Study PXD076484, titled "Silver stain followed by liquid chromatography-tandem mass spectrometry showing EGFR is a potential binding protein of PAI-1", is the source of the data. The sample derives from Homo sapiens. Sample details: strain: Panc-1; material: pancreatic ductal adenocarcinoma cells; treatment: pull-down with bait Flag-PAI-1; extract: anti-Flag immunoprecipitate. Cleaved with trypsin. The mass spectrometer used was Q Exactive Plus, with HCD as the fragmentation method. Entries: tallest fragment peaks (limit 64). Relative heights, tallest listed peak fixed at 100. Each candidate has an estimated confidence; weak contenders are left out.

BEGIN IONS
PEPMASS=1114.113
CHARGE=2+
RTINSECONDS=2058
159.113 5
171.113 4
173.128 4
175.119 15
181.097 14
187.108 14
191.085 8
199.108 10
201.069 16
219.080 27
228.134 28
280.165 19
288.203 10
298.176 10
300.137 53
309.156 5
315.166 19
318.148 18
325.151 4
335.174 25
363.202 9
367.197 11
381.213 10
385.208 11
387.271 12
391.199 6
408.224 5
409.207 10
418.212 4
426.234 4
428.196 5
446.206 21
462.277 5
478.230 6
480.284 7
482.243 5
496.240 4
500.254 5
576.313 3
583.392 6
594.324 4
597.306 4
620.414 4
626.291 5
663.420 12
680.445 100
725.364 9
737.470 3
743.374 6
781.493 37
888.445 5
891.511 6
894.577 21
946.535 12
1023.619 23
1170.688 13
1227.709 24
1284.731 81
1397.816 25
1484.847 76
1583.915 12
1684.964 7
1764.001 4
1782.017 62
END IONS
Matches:
* MSVQPTVSLGGFEITPPVVLR 0.99
Mods: none
Monoisotopic mass: 2226.2082 Da
Matched intensity: 86%
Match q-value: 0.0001
Protein: Nucleophosmin (NPM1, P06748)
Protein positions: 81-101
Measured neutral mass: 2226.211 Da
What each peak is: internal SV-CO (159.113) | internal LG (171.113) | y1 (175.119) | internal PT-H2O (181.097) | internal SV (187.108) | a2 (191.085) | internal PT (199.108) | b2-H2O (201.069) | b2 (219.080) | internal VQ (228.134) | internal PTV-H2O (280.165) | y2 (288.203) | internal PTV (298.176) | b3-H2O (300.137) | internal SVQ (315.166) | b3 (318.148) | internal PTVS (385.208) | y3 (387.271) | a4 (418.212) | internal VQPT (426.234) | b4-H2O (428.196) | b4 (446.206) | y5 (583.392) | b6-H2O (626.291) | y6-NH3 (663.420) | y6 (680.445) | b7-H2O (725.364) | b7 (743.374) | y7 (781.493) | y17++ (891.511) | y8 (894.577) | y18-H2O++ (946.535) | y9 (1023.619) | y10 (1170.688) | y11 (1227.709) | y12 (1284.731) | y13 (1397.816) | y14 (1484.847) | y15 (1583.915) | y16 (1684.964) | y17-H2O (1764.001) | y17 (1782.017)